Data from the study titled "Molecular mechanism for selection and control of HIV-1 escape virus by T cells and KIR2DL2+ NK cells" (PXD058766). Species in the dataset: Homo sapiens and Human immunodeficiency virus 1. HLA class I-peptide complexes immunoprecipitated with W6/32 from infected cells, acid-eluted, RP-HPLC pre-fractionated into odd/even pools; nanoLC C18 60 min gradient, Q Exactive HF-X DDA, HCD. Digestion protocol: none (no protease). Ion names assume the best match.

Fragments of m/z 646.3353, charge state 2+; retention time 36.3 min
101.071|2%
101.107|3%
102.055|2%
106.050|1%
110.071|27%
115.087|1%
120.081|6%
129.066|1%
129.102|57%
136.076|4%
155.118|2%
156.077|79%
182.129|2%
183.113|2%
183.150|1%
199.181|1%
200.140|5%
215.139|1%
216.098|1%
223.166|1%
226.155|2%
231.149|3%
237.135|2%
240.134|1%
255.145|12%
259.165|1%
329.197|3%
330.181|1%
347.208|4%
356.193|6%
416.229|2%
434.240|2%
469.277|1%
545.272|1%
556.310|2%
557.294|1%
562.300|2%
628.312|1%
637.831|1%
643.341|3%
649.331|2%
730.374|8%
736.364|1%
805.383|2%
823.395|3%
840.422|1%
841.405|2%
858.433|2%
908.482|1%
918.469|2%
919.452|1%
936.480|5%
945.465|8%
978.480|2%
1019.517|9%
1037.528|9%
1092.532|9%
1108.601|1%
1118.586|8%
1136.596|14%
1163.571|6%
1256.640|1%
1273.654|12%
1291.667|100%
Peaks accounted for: 156.077 y1 | 255.145 y2 | 356.193 y3 | 469.277 y4 | 556.310 y5 | 643.341 y6 | 730.374 y7 | 858.433 y8 | 945.465 y9 | 1092.532 y10 | 1163.571 y11 | 200.140 b2 | 347.208 b3 | 434.240 b4 | 562.300 b5 | 649.331 b6 | 736.364 b7 | 823.395 b8 | 936.480 b9 | 1037.528 b10 | 1136.596 b11 | 237.135 y2-H2O | 840.422 y8-H2O | 841.405 y8-NH3 | 182.129 b2-H2O | 183.113 b2-NH3 | 329.197 b3-H2O | 330.181 b3-NH3 | 416.229 b4-H2O | 545.272 b5-NH3 | 805.383 b8-H2O | 918.469 b9-H2O | 919.452 b9-NH3 | 1019.517 b10-H2O | 1118.586 b11-H2O | 101.107 a1 | 908.482 a9 | 1108.601 a11 | 1291.667 prec | 215.139 LT internal | 216.098 SQ internal | 101.071 Q immonium | 110.071 H immonium | 120.081 F immonium
Peptide candidates:
- KAFSQSSSLTVH | 99%
Modified residues: none
Chemical formula: C56H90N16O19
Calculated monoisotopic mass: 1290.6568 Da
Precursor error: -0.6 ppm
Backbone bonds with an ion: 11 of 11
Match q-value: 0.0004
Precursor neutral mass: 1290.656 Da
Residues the ladder does not order: none